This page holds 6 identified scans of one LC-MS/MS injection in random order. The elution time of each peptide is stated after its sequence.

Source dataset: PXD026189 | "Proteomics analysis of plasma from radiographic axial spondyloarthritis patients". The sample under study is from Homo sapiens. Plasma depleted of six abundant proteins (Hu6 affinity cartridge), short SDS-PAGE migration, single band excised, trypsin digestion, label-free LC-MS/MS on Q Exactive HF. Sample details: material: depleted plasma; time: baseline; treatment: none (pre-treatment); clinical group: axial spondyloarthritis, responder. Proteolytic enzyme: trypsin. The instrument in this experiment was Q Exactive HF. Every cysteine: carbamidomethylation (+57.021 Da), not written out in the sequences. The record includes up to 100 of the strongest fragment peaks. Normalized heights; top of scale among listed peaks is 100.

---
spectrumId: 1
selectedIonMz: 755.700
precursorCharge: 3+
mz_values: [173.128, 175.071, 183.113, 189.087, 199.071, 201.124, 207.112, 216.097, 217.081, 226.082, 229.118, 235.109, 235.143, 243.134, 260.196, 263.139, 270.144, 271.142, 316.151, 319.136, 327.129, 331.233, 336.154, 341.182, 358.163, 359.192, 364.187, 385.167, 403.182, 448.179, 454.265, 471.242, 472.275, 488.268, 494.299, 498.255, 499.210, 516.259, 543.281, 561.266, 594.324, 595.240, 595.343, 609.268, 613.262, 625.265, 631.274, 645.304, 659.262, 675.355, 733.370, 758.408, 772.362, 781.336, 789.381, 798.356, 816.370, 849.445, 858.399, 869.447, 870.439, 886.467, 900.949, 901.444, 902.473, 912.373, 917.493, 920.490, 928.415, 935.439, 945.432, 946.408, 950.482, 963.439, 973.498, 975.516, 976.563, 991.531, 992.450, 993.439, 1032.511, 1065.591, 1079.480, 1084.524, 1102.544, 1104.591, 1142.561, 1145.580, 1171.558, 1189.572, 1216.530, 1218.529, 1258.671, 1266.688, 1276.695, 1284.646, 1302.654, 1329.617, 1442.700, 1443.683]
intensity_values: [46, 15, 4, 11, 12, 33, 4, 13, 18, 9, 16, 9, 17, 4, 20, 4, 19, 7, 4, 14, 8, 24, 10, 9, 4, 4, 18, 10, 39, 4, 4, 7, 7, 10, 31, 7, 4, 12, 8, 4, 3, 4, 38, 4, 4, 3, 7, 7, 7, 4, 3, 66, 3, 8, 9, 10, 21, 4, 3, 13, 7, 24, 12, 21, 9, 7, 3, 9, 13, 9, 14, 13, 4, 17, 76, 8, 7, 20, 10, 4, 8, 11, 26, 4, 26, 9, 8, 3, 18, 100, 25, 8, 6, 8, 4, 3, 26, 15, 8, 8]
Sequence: SSIDIENGFISESQYTYALK
Confidence: 0.99
Runners-up: nothing close
Ion assignments:
- 260.196: y2 +LK
- 331.233: y3 +A
- 494.299: y4 +Y
- 595.343: y5 +T
- 758.408: y6 +Y
- 886.467: y7 +Q
- 973.498: y8 +S
- 1102.544: y9 +E
- 1189.572: y10 +S
- 1302.654: y11 +I
- 175.071: b2 +SS
- 403.182: b4 +ID
- 645.304: b6 +IE
- 816.370: b8 +NG
- 963.439: b9 +F
- 869.447: y7-NH3
- 1084.524: y9-H2O
- 1171.558: y10-H2O
- 1284.646: y11-H2O
- 270.144: b3-H2O
- 385.167: b4-H2O
- 498.255: b5-H2O
- 798.356: b8-H2O
- 945.432: b9-H2O
- 946.408: b9-NH3
- 935.439: a9
- 173.128: int. SI-CO
- 183.113: int. SI-H2O
- 189.087: int. SE-CO
- 199.071: int. SE-H2O
- 201.124: int. SI
- 207.112: int. YA-CO
- 216.097: int. SQ
- 217.081: int. SE
- 229.118: int. ID
- 235.109: int. YA
- 243.134: int. IE
- 316.151: int. SID
- 336.154: int. TYA
- 358.163: int. DIE
- 448.179: int. ENGF
- 471.242: int. IDIE
Retention time: 80.5 min

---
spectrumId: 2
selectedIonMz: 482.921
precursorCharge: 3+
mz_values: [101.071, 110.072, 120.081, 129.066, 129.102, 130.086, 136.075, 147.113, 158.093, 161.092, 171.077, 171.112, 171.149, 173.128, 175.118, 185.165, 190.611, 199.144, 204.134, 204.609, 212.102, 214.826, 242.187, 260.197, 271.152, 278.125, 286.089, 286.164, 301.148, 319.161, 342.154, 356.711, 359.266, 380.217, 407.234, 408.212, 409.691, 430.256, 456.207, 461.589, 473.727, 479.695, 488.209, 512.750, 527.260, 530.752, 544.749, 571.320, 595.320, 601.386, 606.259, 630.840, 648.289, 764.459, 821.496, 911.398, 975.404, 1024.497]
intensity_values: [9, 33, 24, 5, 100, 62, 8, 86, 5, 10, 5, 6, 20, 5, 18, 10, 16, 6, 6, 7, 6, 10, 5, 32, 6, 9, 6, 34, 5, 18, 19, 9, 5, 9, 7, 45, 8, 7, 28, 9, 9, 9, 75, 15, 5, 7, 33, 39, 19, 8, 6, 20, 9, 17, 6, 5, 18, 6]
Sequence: RNHM[Oxidation]QYEIVIK
Confidence: 0.99
Runners-up: nothing close
Ion assignments:
- 147.113: y1 +K
- 260.197: y2 +I
- 359.266: y3 +V
- 601.386: y5 +EI
- 764.459: y6 +Y
- 271.152: b2 +RN
- 408.212: b3 +H
- 204.609: b3^2+
- 278.125: b4^2+ +M[Oxidation]
- 342.154: b5^2+ +Q
- 975.404: b7 +YE
- 488.209: b7^2+
- 544.749: b8^2+ +I
- 129.102: y1-H2O
- 130.086: y1-NH3
- 242.187: y2-H2O
- 479.695: b7-NH3^2+
- 1024.497: b8-CH4SO
- 380.217: a3
- 461.589: parent-CH4SO^3+
- 101.071: imm Q
- 110.072: imm H
- 136.075: imm Y
Retention time: 23.8 min

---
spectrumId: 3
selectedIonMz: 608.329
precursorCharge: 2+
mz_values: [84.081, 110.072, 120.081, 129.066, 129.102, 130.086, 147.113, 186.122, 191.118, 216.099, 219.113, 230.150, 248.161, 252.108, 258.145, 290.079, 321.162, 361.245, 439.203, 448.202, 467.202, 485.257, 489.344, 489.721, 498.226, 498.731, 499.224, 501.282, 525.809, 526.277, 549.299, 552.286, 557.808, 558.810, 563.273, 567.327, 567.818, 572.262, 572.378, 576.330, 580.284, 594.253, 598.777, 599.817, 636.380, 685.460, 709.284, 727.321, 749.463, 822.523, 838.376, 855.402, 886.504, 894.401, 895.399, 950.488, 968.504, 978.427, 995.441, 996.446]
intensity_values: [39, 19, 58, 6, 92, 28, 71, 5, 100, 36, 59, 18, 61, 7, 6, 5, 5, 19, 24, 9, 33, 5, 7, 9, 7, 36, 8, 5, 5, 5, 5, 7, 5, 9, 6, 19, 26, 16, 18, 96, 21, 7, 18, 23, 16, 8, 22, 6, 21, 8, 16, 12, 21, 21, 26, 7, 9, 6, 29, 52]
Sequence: TNNHIM[Oxidation]KLTK
Confidence: 0.99
Runners-up: nothing close
Ion assignments:
- 147.113: y1 +K
- 248.161: y2 +T
- 361.245: y3 +L
- 489.344: y4 +K
- 636.380: y5 +M[Oxidation]
- 749.463: y6 +I
- 557.808: y9^2+ +NNH
- 216.099: b2 +TN
- 467.202: b4 +NH
- 580.284: b5 +I
- 727.321: b6 +M[Oxidation]
- 855.402: b7 +K
- 968.504: b8 +L
- 129.102: y1-H2O
- 130.086: y1-NH3
- 230.150: y2-H2O
- 572.378: y5-CH4SO
- 685.460: y6-CH4SO
- 822.523: y7-CH4SO
- 525.809: y9-CH4SO^2+
- 549.299: y9-NH3^2+
- 838.376: b7-NH3
- 950.488: b8-H2O
- 526.277: b9-H2O^2+
- 439.203: a4
- 552.286: a5
- 576.330: parent-CH4SO^2+
- 599.817: parent-NH3^2+
- 84.081: imm K-NH3
- 110.072: imm H
Retention time: 8.3 min

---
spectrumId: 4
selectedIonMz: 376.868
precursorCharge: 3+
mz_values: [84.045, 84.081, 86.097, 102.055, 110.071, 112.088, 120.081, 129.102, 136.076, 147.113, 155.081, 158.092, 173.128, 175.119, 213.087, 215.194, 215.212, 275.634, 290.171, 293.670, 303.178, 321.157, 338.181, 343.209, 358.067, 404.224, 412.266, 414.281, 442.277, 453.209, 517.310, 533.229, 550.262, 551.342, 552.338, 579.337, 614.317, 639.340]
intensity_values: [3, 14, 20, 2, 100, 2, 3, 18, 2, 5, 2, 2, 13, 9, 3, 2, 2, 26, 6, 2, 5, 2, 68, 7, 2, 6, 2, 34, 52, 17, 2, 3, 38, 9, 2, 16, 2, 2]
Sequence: RVSVHPDYR
Confidence: 0.99
Runners-up: nothing close
Ion assignments:
- 175.119: y1 +R
- 338.181: y2 +Y
- 453.209: y3 +D
- 550.262: y4 +P
- 275.634: y4^2+
- 343.209: b3 +RVS
- 442.277: b4 +V
- 579.337: b5 +H
- 290.171: b5^2+
- 158.092: y1-NH3
- 321.157: y2-NH3
- 414.281: a4
- 551.342: a5
- 213.087: int. PD
- 110.071: imm H
- 112.088: imm R-NH3
- 136.076: imm Y
Retention time: 12.3 min

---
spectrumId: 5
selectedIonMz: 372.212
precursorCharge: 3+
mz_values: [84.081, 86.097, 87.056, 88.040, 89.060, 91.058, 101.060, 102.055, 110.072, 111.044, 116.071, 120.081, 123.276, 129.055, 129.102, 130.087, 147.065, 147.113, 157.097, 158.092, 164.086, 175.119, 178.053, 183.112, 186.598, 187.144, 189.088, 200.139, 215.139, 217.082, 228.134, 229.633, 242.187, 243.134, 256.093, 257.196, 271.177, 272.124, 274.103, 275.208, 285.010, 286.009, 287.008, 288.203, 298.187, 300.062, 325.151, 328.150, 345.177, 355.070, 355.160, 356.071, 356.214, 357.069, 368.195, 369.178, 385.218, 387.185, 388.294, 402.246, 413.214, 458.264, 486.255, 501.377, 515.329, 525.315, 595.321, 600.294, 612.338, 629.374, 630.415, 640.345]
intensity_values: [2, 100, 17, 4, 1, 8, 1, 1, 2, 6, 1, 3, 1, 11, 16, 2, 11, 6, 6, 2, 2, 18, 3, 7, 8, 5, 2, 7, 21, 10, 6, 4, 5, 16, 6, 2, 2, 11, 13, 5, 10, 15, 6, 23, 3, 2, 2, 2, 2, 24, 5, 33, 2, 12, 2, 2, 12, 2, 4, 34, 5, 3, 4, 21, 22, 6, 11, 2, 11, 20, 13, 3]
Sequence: VGDTLNLNLR
Confidence: 0.99
Runners-up: nothing close
Ion assignments:
- 175.119: y1 +R
- 288.203: y2 +L
- 402.246: y3 +N
- 515.329: y4 +L
- 629.374: y5 +N
- 157.097: b2 +VG
- 272.124: b3 +D
- 486.255: b5 +TL
- 600.294: b6 +N
- 158.092: y1-NH3
- 271.177: y2-NH3
- 385.218: y3-NH3
- 355.160: b4-H2O
- 129.102: a2
- 458.264: a5
- 187.144: int. TL-CO
- 189.088: int. DT-CO
- 200.139: int. LN-CO
- 215.139: int. TL
- 217.082: int. DT
- 228.134: int. LN
- 256.093: int. GDT-H2O
- 274.103: int. GDT
- 387.185: int. GDTL
- 86.097: imm L/I
- 87.056: imm N
- 88.040: imm D
Retention time: 54.3 min

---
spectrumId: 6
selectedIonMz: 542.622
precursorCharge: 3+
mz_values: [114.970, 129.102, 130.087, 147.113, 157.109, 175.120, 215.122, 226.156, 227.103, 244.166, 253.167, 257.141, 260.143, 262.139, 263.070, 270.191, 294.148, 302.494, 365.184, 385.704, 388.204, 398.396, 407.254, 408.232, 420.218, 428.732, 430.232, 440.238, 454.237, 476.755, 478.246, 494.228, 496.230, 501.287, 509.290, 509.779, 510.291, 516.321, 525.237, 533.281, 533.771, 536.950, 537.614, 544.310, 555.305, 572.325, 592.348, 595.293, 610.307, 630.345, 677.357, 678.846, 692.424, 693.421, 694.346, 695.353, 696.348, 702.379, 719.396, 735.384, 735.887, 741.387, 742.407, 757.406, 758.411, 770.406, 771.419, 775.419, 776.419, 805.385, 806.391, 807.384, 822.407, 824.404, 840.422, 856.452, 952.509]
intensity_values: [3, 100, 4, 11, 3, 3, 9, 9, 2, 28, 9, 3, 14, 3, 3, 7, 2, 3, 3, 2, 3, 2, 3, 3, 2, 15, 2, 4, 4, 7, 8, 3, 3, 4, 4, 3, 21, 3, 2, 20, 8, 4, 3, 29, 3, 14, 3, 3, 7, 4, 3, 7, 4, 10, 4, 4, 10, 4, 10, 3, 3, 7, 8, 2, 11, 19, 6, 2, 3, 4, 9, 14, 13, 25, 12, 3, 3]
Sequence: IRHHPEHFSGRPR
Confidence: 0.99
Runners-up: nothing close
Ion assignments:
- 175.120: y1 +R
- 572.325: y5
- 719.396: y6 +F
- 856.452: y7 +H
- 428.732: y7^2+
- 610.307: y10^2+ +HPE
- 678.846: y11^2+ +H
- 270.191: b2 +IR
- 407.254: b3 +H
- 544.310: b4 +H
- 770.406: b6 +PE
- 385.704: b6^2+
- 454.237: b7^2+ +H
- 157.109: y1-H2O
- 555.305: y5-NH3
- 702.379: y6-NH3
- 420.218: y7-NH3^2+
- 253.167: b2-NH3
- 742.407: a6
- 536.950: parent-NH3^3+
Retention time: 7.0 min